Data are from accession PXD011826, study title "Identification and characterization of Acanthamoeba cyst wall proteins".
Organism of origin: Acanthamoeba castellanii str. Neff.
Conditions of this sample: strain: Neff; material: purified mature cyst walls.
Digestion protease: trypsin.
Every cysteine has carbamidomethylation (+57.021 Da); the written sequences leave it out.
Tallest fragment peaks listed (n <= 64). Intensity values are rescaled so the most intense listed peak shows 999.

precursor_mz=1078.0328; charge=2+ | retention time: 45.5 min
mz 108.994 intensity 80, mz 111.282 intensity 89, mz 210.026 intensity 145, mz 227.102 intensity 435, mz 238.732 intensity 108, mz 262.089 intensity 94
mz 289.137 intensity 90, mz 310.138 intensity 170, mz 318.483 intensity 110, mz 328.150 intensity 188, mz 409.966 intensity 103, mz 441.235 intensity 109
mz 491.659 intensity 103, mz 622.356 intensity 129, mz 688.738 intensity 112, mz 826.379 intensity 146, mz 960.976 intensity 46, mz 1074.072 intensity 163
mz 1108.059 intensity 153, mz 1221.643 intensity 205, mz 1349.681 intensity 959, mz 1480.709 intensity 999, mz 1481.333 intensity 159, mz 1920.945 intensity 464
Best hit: YAPETLMGALDELEQAYLK
Probability: 0.90
Monoisotopic mass: 2154.0555 Da
Precursor mass error: -2.1 ppm
Matched intensity: 60%
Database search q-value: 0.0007
Protein match: Tryptophan synthase (ACA1_283560, L8H6M4)
Species: Acanthamoeba castellanii
Stretches of unproven order: Y1-A2, P3-L6, G8-A9, L10-E14, Q15-K19
Fragment annotation: 227.102 [int(PE)], 622.356 [y5], 960.976 [y17^2], 1221.643 [y10], 1349.681 [y12], 1480.709 [y13], 1920.945 [y17]